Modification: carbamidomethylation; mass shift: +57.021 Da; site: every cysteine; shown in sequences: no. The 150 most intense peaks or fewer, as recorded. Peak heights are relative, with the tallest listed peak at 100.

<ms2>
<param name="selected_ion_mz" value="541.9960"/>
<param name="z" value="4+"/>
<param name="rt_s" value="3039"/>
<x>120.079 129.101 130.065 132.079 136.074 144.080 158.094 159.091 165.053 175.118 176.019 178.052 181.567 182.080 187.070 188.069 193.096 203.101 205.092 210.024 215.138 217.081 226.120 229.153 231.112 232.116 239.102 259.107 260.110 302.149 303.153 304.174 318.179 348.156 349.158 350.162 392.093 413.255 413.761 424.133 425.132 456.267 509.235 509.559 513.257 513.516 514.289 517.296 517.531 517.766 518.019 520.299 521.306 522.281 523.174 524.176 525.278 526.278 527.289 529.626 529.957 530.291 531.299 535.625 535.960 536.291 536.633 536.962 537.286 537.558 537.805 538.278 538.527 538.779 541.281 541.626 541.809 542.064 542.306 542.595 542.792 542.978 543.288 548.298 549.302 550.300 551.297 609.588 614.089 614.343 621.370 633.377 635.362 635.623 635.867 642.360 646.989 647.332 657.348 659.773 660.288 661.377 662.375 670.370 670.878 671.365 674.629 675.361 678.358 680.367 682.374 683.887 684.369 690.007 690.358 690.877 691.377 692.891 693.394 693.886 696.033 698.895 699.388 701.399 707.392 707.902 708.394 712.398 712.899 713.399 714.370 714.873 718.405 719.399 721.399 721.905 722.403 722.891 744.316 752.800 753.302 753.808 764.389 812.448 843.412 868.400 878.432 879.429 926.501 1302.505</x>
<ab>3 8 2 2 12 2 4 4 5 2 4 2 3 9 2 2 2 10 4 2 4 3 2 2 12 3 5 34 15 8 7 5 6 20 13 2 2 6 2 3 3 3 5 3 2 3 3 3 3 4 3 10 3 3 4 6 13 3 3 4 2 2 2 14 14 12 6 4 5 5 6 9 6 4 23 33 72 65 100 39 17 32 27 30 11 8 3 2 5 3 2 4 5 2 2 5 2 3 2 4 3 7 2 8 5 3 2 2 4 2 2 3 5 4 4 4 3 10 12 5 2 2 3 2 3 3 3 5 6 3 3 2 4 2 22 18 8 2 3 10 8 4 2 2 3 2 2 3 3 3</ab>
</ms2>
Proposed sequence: RFPFIGEDDNDDGHPLHPS
Assignment confidence: fairly high, 90%
Modifications: none
Molecular formula: C95H133N27O32
Calculated monoisotopic mass: 2163.9610 Da
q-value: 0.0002
From protein: Proline-rich protein 27 (PRR27, Q6MZM9)
Protein's organism: Homo sapiens
Stretches of unproven order: R1-F2, P3-F4, D8-H17, P18-S19
Explained peaks: imm F = 120.08; b(2)-NH3 2+ = 144.08; y(2) = 203.10; b(2) = 304.17; a(4) = 520.30; a(4) M+1 = 521.31; b(4) = 548.30; b(4) M+1 = 549.30; y(12) 2+ = 659.77; b(5) = 661.38; b(5) M+1 = 662.38; b(6) = 718.41; y(14) 2+ = 752.80; y(14) 2+ M+1 = 753.30; y(14) 2+ M+2 = 753.81

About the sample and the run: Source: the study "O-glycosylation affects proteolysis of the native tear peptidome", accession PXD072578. The sample derives from Homo sapiens. Conditions of this sample: material: tear fluid; extract: endogenous peptides (10 kDa filtrate). Take into account that no protease digestion was applied to these peptides. The spectra come from Orbitrap Eclipse, and fragmentation was by HCD.